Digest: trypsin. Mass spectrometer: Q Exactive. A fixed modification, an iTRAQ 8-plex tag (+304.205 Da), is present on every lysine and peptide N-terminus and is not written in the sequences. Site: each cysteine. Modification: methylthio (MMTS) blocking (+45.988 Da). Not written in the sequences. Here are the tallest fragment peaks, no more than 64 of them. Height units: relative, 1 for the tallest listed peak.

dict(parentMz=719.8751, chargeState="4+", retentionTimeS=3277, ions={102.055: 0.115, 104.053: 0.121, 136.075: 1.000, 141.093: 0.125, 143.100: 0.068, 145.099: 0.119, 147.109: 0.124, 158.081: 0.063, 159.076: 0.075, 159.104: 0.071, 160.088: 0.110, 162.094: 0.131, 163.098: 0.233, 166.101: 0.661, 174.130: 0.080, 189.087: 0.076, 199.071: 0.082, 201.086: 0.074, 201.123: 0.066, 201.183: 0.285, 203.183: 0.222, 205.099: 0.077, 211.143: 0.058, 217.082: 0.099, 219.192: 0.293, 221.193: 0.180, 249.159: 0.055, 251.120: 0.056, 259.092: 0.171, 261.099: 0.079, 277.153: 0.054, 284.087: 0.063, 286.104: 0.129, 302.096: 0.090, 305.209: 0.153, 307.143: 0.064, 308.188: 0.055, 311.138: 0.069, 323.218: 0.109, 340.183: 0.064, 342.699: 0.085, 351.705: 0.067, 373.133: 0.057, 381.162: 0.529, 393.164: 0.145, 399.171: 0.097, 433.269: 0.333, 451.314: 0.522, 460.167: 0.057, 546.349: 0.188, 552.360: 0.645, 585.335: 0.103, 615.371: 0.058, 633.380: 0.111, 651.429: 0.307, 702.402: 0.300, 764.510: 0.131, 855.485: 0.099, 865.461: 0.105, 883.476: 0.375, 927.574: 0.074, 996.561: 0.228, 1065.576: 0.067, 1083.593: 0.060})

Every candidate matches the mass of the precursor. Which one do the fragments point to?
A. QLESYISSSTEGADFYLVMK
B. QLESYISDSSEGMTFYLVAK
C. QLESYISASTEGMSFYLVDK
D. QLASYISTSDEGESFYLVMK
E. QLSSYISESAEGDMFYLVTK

The answer is QLSSYISESAEGDMFYLVTK, option E. Matching b and y ions: 3 for A, 3 for B, 3 for C, 3 for D and 11 for E.

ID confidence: 99%
Identified fragments: {"451.314": "y1 +K", "552.360": "y2 +T", "651.429": "y3 +V", "764.510": "y4 +L", "927.574": "y5 +Y", "433.269": "b1 +Q", "546.349": "b2 +L", "633.380": "b3 +S", "883.476": "b5 +SY", "996.561": "b6 +I", "1083.593": "b7 +S", "615.371": "b3-H2O", "702.402": "b4-H2O", "865.461": "b5-H2O", "1065.576": "b7-H2O", "855.485": "a5", "159.076": "internal-SA", "189.087": "internal-SE-CO", "199.071": "internal-SE-H2O", "201.086": "internal-AE", "201.123": "internal-LS", "217.082": "internal-SE", "249.159": "internal-YI-CO", "277.153": "internal-YI", "284.087": "internal-EGD-H2O", "302.096": "internal-EGD", "311.138": "internal-FY", "373.133": "internal-AEGD", "102.055": "imm(E)", "104.053": "imm(M)", "136.075": "imm(Y)", "305.209": "tag ion"}